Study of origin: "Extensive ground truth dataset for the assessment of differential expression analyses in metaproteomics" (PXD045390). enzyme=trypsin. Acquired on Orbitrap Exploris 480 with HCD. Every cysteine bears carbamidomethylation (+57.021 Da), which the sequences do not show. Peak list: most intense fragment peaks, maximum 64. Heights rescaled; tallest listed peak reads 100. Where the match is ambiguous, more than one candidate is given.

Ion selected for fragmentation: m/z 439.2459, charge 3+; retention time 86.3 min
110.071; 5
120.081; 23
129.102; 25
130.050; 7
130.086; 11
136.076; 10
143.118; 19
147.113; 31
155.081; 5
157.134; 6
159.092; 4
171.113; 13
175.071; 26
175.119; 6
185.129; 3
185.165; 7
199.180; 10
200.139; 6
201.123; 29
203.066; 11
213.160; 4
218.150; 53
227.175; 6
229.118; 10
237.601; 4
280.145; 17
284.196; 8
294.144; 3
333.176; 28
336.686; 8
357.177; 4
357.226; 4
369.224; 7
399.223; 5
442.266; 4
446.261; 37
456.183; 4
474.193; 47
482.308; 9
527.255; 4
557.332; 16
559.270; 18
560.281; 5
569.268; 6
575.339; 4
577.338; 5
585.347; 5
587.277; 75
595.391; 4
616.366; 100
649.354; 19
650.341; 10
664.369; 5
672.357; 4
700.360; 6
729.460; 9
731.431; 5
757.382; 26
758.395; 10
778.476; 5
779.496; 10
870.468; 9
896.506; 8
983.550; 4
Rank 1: DSDRIIGLLDAK
Match confidence: near certain
Mods: none; Matched intensity: 71%; Bonds covered: 9 of 11; Measured neutral mass: 1314.716 Da
Labelled peaks:
110.071; 5 ?
120.081; 23 ?
129.102; 25 y1-H2O+
130.050; 7 ?
130.086; 11 y1-NH3+
136.076; 10 ?
143.118; 19 IG-CO internal
147.113; 31 y1+
155.081; 5 ?
157.134; 6 ?
159.092; 4 ?
171.113; 13 IG internal
175.071; 26 a2+
175.119; 6 ?
185.129; 3 ?
185.165; 7 ?
199.180; 10 II-CO internal
200.139; 6 y2-H2O+
201.123; 29 y2-NH3+
203.066; 11 b2+
213.160; 4 ?
218.150; 53 y2+
227.175; 6 II internal
229.118; 10 LD internal
237.601; 4 b4++
280.145; 17 ?
284.196; 8 IIG internal
294.144; 3 b5++
333.176; 28 y3+
336.686; 8 ?
357.177; 4 ?
357.226; 4 ?
369.224; 7 ?
399.223; 5 GLLD internal
442.266; 4 ?
446.261; 37 y4+
456.183; 4 b4-H2O+
474.193; 47 b4+
482.308; 9 ?
527.255; 4 ?
557.332; 16 y10++
559.270; 18 ?
560.281; 5 ?
569.268; 6 b5-H2O+
575.339; 4 ?
577.338; 5 ?
585.347; 5 ?
587.277; 75 b5+
595.391; 4 ?
616.366; 100 y6+
649.354; 19 ?
650.341; 10 ?
664.369; 5 ?
672.357; 4 ?
700.360; 6 b6+
729.460; 9 ?
731.431; 5 ?
757.382; 26 b7+
758.395; 10 ?
778.476; 5 ?
779.496; 10 ?
870.468; 9 b8+
896.506; 8 ?
983.550; 4 b9+